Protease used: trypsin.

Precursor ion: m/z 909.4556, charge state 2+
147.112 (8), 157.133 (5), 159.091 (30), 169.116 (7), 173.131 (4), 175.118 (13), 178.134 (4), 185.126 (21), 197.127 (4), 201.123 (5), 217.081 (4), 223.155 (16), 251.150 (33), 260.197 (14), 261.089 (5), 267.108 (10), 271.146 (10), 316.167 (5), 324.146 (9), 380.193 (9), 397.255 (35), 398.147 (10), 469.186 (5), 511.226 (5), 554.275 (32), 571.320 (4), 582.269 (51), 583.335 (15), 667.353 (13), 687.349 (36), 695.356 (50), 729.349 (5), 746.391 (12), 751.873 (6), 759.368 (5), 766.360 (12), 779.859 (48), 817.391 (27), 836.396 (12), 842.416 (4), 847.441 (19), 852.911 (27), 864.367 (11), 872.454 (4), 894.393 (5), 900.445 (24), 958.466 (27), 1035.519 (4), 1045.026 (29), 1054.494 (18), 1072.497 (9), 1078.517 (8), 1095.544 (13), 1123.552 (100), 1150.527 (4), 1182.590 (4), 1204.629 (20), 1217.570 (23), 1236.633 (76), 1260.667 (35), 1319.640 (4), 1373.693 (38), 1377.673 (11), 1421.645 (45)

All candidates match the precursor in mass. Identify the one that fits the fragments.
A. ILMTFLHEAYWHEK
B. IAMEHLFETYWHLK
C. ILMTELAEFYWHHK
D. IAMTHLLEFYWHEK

B, sequence IAMEHLFETYWHLK. The counts of b and y ions that match are 3 for A, 22 for B, 3 for C and 9 for D.

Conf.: 0.99
Annotated peaks: 147.112 is y1, 157.133 is a2, 159.091 is W immonium, 185.126 is b2, 223.155 is internal-HL-CO, 251.150 is internal-HL, 260.197 is y2, 261.089 is internal-ME, 267.108 is internal-EH, 316.167 is b3, 324.146 is internal-WH, 380.193 is internal-EHL, 397.255 is y3, 398.147 is internal-MEH, 469.186 is internal-AMEH, 554.275 is a5, 582.269 is b5, 583.335 is y4, 667.353 is a6, 687.349 is y10 2+, 695.356 is b6, 746.391 is y5, 751.873 is y11 2+, 779.859 is b12 2+, 817.391 is y12 2+, 836.396 is b13 2+, 842.416 is b7, 847.441 is y6, 852.911 is y13 2+, 900.445 is precursor-H2O 2+, 958.466 is y7-H2O, 1054.494 is b9-H2O, 1072.497 is b9, 1123.552 is y8, 1217.570 is b10-H2O, 1236.633 is y9, 1373.693 is y10, 1421.645 is b11